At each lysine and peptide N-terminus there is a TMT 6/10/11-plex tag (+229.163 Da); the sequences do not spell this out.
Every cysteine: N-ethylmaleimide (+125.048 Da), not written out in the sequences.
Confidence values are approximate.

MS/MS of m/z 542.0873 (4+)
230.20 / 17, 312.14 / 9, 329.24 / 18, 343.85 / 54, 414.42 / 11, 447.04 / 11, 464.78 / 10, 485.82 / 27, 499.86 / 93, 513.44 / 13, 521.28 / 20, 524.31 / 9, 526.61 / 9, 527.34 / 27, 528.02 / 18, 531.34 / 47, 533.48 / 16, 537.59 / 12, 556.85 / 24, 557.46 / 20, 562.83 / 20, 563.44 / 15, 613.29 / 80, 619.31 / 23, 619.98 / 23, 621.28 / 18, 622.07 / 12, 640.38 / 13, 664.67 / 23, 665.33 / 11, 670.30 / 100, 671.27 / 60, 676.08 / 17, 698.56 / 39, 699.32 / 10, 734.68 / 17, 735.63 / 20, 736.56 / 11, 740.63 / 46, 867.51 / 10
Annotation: [(670.30, "y10^2"), (613.29, "b13^3"), (343.85, "y4^2"), (740.63, "b12^2"), (698.56, "y11^2"), (527.34, "b8^2"), (556.85, "y8^2"), (664.67, "b15^3"), (619.31, "b10^2"), (562.83, "b9^2"), (329.24, "y3"), (621.28, "y9^2"), (676.08, "b11^2"), (640.38, "b4-17"), (414.42, "b6^2"), (464.78, "y6^2"), (312.14, "y3-17")]
Top candidate: RLGTIGPEALLEKPGR, probability 99%
Monoisotopic mass: 2164.3098 Da
Share of listed intensity explained: 51%
Bond coverage: 10 of 15
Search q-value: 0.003
Source protein: Uncharacterized protein C6orf47 homolog (D17h6s53e, Q9Z1R4)
Precursor neutral mass: 2164.320 Da
Residues whose order the peaks leave open: R1-I5, P14-G15

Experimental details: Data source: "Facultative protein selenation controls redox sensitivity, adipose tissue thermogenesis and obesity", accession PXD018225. The sample under study is from Mus musculus. The digesting enzyme was trypsin. Recorded with CID fragmentation (instrument: LTQ Orbitrap Velos). Fragment tolerance: 0.5 m/z.